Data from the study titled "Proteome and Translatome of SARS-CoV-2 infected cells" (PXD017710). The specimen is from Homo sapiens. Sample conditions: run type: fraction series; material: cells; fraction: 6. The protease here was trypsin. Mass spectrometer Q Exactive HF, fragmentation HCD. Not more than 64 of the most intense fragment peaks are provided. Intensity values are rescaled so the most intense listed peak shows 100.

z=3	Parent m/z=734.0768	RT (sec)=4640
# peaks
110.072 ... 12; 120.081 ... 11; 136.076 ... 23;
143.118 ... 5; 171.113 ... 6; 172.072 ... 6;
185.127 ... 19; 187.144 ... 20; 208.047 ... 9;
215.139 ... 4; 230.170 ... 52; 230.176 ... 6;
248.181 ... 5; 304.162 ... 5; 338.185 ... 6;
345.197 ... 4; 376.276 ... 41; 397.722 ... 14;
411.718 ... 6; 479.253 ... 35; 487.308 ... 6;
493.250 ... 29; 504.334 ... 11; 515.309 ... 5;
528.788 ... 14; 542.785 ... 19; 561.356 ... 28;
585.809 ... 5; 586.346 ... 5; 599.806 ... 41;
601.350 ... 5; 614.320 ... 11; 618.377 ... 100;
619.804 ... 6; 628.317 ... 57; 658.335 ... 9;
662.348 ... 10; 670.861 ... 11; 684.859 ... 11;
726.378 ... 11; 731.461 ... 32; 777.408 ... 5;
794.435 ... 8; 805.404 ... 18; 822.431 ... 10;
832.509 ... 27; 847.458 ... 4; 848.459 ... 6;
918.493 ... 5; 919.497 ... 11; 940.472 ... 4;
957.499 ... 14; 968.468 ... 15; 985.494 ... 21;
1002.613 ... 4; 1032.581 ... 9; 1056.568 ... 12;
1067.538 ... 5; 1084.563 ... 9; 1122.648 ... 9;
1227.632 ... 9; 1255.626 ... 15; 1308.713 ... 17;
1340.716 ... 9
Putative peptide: [TMT6plex]-DRSSFYVNGLTLGGQK[TMT6plex]
Probability correct: 99%
Mods: a TMT 6/10/11-plex tag on the N-terminus and a TMT 6/10/11-plex tag on K16; Molecular formula: C92[13C]8H160N24[15N]2O29; Error: +1.5 ppm; Share of listed intensity explained: 74%; Cleavages seen: 13 of 15; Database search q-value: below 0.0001; Source protein: Profilin-1 (PFN1, P07737); Location: 55-70; Species: Homo sapiens; Observed mass: 2199.209 Da; Stretches of unproven order: R2-S4
Assignments: 618.38 is y4; 628.32 is b9^2+; 230.17 is cleaved tag; 599.81 is b8^2+; 376.28 is y1; 731.46 is y5; 493.25 is b6^2+; 561.36 is y3; 832.51 is y6; 136.08 is imm(Y); 985.49 is b6; 187.14 is internal LT-28; 542.79 is b7^2+; 805.40 is b5-17; 968.47 is b6-17; 1255.63 is b9; 957.50 is a6; 1056.57 is a7; 726.38 is b11-18^2+; 120.08 is imm(F); 504.33 is y2; 684.86 is b10^2+; 822.43 is b5; 1227.63 is a9; 658.34 is b4-17; 1084.56 is b7; 794.44 is a5; 411.72 is b5^2+; 171.11 is internal GL; 619.80 is b9-17^2+; 487.31 is y2-17; 172.07 is internal NG; 338.19 is b4^2+; 1067.54 is b7-17; 143.12 is internal GL-28; 601.35 is y4-17; 215.14 is internal LT; 345.20 is b1; 1002.61 is y8